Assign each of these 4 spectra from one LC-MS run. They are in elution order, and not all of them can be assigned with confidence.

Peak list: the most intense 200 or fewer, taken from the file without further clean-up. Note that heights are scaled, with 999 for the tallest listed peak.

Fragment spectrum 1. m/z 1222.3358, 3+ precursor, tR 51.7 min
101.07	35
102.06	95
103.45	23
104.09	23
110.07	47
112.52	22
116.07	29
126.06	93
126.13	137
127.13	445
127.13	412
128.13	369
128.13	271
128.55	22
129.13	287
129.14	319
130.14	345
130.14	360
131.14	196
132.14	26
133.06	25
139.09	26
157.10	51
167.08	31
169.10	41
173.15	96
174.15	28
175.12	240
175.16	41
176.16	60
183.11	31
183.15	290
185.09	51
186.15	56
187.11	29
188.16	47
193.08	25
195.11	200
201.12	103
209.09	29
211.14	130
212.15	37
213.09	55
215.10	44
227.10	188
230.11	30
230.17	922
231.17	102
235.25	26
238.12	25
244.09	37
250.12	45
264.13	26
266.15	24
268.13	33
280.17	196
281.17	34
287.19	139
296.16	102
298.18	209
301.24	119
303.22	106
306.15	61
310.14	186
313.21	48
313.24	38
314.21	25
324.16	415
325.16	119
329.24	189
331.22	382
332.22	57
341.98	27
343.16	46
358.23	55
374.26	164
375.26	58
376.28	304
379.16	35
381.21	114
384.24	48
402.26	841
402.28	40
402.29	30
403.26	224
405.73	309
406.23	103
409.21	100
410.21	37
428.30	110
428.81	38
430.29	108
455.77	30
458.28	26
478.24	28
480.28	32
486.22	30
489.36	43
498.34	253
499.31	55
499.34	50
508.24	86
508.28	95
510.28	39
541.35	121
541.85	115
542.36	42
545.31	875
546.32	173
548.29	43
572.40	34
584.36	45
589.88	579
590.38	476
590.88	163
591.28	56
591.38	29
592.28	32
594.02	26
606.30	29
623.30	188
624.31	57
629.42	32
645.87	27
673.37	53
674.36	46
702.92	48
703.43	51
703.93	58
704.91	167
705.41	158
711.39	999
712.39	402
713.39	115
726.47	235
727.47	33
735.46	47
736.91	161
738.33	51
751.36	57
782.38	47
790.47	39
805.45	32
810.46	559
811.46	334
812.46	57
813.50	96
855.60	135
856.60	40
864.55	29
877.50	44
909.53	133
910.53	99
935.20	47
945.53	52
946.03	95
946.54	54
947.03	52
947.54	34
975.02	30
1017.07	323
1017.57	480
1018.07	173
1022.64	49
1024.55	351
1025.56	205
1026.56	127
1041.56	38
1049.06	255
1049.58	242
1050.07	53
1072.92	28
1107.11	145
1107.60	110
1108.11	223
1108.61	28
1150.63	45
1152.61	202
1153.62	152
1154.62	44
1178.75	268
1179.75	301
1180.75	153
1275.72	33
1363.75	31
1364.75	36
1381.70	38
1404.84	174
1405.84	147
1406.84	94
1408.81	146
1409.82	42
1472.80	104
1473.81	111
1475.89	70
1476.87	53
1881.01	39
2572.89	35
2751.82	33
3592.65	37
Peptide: (tmt)-TAPPDVVDQPLSPPEPSTEAPEPPEK(tmt)PLLR selected as M+3
Probability: 0.99
Other possibilities: n/a
Calculated mass: 3660.9656 Da
Intensity explained: 64%
Cleavages seen: 17 of 29
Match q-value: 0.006
Residues whose order the peaks leave open: P4-D5, P10-S12, P13-E15, P16-E19, P21-E22, P24-E25, P27-L29
What each peak is:
101.07 → immonium Q
102.06 → immonium E
126.13 → tag reporter
127.13 → tag reporter
127.13 → tag reporter
128.13 → tag reporter
128.13 → tag reporter
129.13 → tag reporter
129.14 → tag reporter
130.14 → tag reporter
130.14 → tag reporter
131.14 → tag reporter
132.14 → tag reporter M+1
175.12 → y1
230.17 → cleaved tag
231.17 → cleaved tag M+1
266.15 → APP internal
280.17 → PLS-H2O internal
281.17 → PLS-H2O internal M+1
298.18 → PLS internal
303.22 → a1
306.15 → PPE-H2O internal
310.14 → PPD internal
324.16 → PPE internal
325.16 → PPE internal M+1
331.22 → b1
332.22 → b1 M+1
343.16 → VDQ internal
374.26 → a2
375.26 → a2 M+1
384.24 → b2-H2O
402.26 → b2
403.26 → b2 M+1
409.21 → PPDV internal
410.21 → PPDV internal M+1
428.30 → y5 2+
428.81 → y5 2+ M+1
486.22 → PSTEA internal
498.34 → y4
499.31 → b3
499.34 → y4 M+1
508.24 → PPEPS internal
508.28 → PPDVV internal
541.35 → y7 2+
541.85 → y7 2+ M+1
542.36 → y7 2+ M+2
584.36 → PEK(tmt) internal
589.88 → y8 2+
590.38 → y8 2+ M+1
590.88 → y8 2+ M+2
591.38 → y8 2+ M+3
623.30 → PPDVVD internal
624.31 → PPDVVD internal M+1
702.92 → y10 2+
703.43 → y10 2+ M+1
703.93 → y10 2+ M+2
711.39 → b5
712.39 → b5 M+1
713.39 → b5 M+2
810.46 → b6
811.46 → b6 M+1
812.46 → b6 M+2
855.60 → y5
856.60 → y5 M+1
909.53 → b7
910.53 → b7 M+1
945.53 → y15 2+
946.03 → y15 2+ M+1
946.54 → y15 2+ M+2
947.03 → y15 2+ M+3
1024.55 → b8
1025.56 → b8 M+1
1026.56 → b8 M+2
1107.11 → y18 2+
1107.60 → y18 2+ M+1
1108.11 → y18 2+ M+2
1108.61 → y18 2+ M+3
1152.61 → b9
1153.62 → b9 M+1
1154.62 → b9 M+2
1178.75 → y8
1179.75 → y8 M+1
1180.75 → y8 M+2
1404.84 → y10
1405.84 → y10 M+1
1406.84 → y10 M+2
1475.89 → y11

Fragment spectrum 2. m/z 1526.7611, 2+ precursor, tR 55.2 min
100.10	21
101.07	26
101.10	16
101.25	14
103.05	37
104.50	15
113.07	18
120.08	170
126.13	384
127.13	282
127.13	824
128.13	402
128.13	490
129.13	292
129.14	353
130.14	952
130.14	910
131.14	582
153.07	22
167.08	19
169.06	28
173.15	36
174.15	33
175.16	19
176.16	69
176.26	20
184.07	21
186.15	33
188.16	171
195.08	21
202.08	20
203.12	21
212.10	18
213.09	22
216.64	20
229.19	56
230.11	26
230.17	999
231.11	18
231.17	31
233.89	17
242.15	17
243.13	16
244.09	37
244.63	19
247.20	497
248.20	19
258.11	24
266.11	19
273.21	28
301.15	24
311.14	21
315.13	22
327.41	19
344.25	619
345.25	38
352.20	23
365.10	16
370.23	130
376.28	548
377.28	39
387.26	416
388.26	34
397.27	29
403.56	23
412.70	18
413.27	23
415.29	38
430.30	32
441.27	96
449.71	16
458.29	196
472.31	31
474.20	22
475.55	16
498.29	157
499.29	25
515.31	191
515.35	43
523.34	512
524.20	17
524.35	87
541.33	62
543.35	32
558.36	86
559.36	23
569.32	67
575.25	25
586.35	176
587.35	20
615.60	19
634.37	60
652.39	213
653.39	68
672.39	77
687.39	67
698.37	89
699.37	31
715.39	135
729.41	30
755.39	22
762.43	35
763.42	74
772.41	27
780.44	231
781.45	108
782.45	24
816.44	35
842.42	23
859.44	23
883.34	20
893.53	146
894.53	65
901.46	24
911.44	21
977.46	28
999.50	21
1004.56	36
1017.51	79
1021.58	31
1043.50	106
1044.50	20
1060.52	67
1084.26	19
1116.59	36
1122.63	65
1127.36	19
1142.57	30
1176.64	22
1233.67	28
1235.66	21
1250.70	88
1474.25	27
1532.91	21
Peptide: (tmt)-R(cit)AGAEGSSNVFSM(ox)FDQTQIQEFK(tmt)
Probability: 0.90
Other possibilities: n/a
Calculated mass: 3051.5013 Da
Intensity explained: 78%
Cleavages seen: 16 of 22
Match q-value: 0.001
Protein's organism: Mus musculus
Residues whose order the peaks leave open: S8-N9, V10-D15
What each peak is:
101.07 → immonium Q
120.08 → immonium F
126.13 → tag reporter
127.13 → tag reporter
127.13 → tag reporter
128.13 → tag reporter
128.13 → tag reporter
129.13 → tag reporter
129.14 → tag reporter
130.14 → tag reporter
130.14 → tag reporter
131.14 → tag reporter
184.07 → SN-H2O internal
202.08 → SN internal
212.10 → QT-H2O internal
230.11 → QT internal
230.17 → cleaved tag
231.17 → cleaved tag M+1
242.15 → QI internal
244.09 → DQ internal
258.11 → QE internal
301.15 → SNV internal
315.13 → GAEG internal
376.28 → y1
377.28 → y1 M+1
387.26 → b1
388.26 → b1 M+1
430.30 → a2
441.27 → b2-NH3
458.29 → b2
498.29 → b3-NH3
515.31 → b3
523.34 → y2
524.35 → y2 M+1
558.36 → a4
559.36 → a4 M+1
569.32 → b4-NH3
586.35 → b4
587.35 → b4 M+1
634.37 → y3-H2O
652.39 → y3
653.39 → y3 M+1
698.37 → b5-NH3
699.37 → b5-NH3 M+1
715.39 → b5
755.39 → b6-NH3
762.43 → y4-H2O
763.42 → y4-NH3
772.41 → b6
780.44 → y4
781.45 → y4 M+1
782.45 → y4 M+2
842.42 → b7-NH3
859.44 → b7
893.53 → y5
894.53 → y5 M+1
1004.56 → y6-NH3
1021.58 → y6
1043.50 → b9-NH3
1044.50 → b9-NH3 M+1
1060.52 → b9
1122.63 → y7
1142.57 → b10-NH3
1233.67 → y8-NH3
1250.70 → y8

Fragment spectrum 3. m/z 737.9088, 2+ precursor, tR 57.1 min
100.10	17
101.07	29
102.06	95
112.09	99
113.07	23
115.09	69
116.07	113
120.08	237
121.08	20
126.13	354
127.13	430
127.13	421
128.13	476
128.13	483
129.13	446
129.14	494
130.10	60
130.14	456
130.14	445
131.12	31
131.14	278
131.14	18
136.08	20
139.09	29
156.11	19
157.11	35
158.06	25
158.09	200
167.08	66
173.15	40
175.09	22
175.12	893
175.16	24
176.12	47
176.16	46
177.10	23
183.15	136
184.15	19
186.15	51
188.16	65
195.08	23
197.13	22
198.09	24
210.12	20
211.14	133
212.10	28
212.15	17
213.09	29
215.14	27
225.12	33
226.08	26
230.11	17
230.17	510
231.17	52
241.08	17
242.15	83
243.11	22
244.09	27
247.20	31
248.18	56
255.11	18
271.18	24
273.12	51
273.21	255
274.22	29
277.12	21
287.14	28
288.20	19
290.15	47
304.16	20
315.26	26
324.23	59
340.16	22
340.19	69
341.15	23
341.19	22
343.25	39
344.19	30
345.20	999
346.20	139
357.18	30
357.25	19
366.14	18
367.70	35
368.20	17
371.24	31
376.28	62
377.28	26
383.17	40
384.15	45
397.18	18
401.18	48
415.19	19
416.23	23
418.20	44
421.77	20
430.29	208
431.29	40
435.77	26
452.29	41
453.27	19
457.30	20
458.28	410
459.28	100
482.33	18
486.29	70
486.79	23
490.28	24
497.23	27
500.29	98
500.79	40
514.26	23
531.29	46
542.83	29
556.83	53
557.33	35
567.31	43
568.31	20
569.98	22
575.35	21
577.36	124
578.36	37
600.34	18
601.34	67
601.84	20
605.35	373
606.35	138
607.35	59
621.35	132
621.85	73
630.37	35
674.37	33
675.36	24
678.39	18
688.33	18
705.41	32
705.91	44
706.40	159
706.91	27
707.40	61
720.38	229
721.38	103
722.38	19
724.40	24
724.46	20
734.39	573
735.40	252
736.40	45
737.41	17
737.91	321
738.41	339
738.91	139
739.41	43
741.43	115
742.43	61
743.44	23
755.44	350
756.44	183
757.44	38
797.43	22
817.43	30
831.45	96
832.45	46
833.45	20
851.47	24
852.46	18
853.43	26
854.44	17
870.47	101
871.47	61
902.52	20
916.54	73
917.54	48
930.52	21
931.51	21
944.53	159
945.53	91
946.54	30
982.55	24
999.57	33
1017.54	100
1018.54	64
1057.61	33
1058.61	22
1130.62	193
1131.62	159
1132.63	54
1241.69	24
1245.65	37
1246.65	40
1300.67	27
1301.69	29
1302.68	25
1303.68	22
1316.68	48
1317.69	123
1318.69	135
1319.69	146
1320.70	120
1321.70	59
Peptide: unknown

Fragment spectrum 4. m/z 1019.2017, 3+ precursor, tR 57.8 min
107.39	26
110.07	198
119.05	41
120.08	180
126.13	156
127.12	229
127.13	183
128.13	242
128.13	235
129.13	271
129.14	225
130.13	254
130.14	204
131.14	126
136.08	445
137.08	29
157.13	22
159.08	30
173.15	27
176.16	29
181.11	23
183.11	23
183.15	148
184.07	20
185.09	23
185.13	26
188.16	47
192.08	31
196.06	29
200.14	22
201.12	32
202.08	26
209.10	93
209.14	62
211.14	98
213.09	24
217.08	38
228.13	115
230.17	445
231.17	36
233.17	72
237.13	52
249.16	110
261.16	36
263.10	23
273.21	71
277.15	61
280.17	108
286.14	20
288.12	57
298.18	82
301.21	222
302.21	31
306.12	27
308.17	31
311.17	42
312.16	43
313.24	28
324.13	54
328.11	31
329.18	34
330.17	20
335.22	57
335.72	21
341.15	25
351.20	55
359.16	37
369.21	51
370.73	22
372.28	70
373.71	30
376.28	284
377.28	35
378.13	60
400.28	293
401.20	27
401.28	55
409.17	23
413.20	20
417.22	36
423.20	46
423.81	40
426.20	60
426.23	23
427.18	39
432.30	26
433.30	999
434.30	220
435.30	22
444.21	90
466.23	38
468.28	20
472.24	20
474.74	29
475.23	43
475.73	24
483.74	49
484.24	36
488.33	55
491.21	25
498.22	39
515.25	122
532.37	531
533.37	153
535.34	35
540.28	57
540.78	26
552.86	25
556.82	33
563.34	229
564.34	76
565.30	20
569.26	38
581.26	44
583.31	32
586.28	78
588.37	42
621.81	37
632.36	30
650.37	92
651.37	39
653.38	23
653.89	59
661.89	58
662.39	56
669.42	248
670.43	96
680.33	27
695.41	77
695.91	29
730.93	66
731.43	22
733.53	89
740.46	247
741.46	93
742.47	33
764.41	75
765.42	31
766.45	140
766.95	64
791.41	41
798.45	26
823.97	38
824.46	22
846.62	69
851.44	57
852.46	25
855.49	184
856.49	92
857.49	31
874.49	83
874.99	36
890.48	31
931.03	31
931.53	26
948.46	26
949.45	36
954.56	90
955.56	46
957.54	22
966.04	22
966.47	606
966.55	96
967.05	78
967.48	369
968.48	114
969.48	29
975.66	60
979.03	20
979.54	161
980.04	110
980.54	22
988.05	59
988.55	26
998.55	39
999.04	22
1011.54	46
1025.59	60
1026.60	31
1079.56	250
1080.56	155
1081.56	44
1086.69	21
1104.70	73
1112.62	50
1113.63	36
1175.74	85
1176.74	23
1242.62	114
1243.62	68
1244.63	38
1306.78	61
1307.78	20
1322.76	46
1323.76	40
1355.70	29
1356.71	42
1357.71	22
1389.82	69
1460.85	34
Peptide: (tmt)-AVYSNSDIYLFDDPLSAVDAHVGK(tmt) selected as M+1
Probability: 0.99
Other possibilities: n/a
Calculated mass: 3053.5752 Da
Intensity explained: 74%
Cleavages seen: 20 of 23
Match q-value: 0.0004
Protein's organism: Mus musculus
Residues whose order the peaks leave open: F11-D13, P14-L15
What each peak is:
110.07 → immonium H
120.08 → immonium F
126.13 → tag reporter
127.12 → tag reporter
127.13 → tag reporter
128.13 → tag reporter
128.13 → tag reporter
129.13 → tag reporter
129.14 → tag reporter
130.13 → tag reporter
130.14 → tag reporter
131.14 → tag reporter
136.08 → immonium Y
137.08 → immonium Y M+1
159.08 → SA internal
181.11 → AH-CO internal
183.11 → LS-H2O internal
183.15 → PL-CO internal
184.07 → SN-H2O internal
185.09 → DP-CO internal
201.12 → LS internal
202.08 → SN internal
209.10 → AH internal
209.14 → HV-CO internal
211.14 → PL internal
213.09 → DP internal
230.17 → cleaved tag
231.17 → cleaved tag M+1
233.17 → LF-CO internal
237.13 → HV internal
249.16 → IY-CO internal
261.16 → LF internal
263.10 → FD internal
273.21 → a1
277.15 → IY internal
280.17 → PLS-H2O internal
286.14 → AVD internal
298.18 → PLS internal
301.21 → b1
302.21 → b1 M+1
308.17 → AHV internal
324.13 → DAH internal
328.11 → DDP internal
335.22 → y4 2+
335.72 → y4 2+ M+1
369.21 → PLSA internal
370.73 → y5 2+
372.28 → a2
376.28 → y1
377.28 → y1 M+1
378.13 → FDD internal
400.28 → b2
401.28 → b2 M+1
413.20 → DPLS internal
423.20 → VDAH internal
433.30 → y2
434.30 → y2 M+1
435.30 → y2 M+2
468.28 → PLSAV internal
491.21 → LFDD internal
532.37 → y3
533.37 → y3 M+1
535.34 → a3
556.82 → y9 2+
563.34 → b3
564.34 → b3 M+1
583.31 → PLSAVD internal
632.36 → b4-H2O
650.37 → b4
651.37 → b4 M+1
661.89 → y11 2+
662.39 → y11 2+ M+1
669.42 → y4
670.43 → y4 M+1
740.46 → y5
741.46 → y5 M+1
742.47 → y5 M+2
764.41 → b5
765.42 → b5 M+1
851.44 → b6
855.49 → y6
856.49 → y6 M+1
857.49 → y6 M+2
948.46 → b7-H2O
949.45 → b7-NH3
954.56 → y7
955.56 → y7 M+1
966.47 → b7
967.48 → b7 M+1
968.48 → b7 M+2
969.48 → b7 M+3
1025.59 → y8
1026.60 → y8 M+1
1079.56 → b8
1080.56 → b8 M+1
1081.56 → b8 M+2
1112.62 → y9
1113.63 → y9 M+1
1242.62 → b9
1243.62 → b9 M+1
1244.63 → b9 M+2
1322.76 → y11
1323.76 → y11 M+1
1355.70 → b10
1356.71 → b10 M+1
1357.71 → b10 M+2

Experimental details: Organism of origin: Mus musculus. Sample conditions: strain: C57BL/6 background; material: tibialis anterior muscle; health: mixed: healthy and Duchenne muscular dystrophy models; time: 16 weeks of age; multiplexed genotypes: wild type, mdx, mdx52 (3 mice each); fraction: IEF fraction 24. The enzyme used for digestion was trypsin. Fragment spectra were generated by HCD and measured on Q Exactive.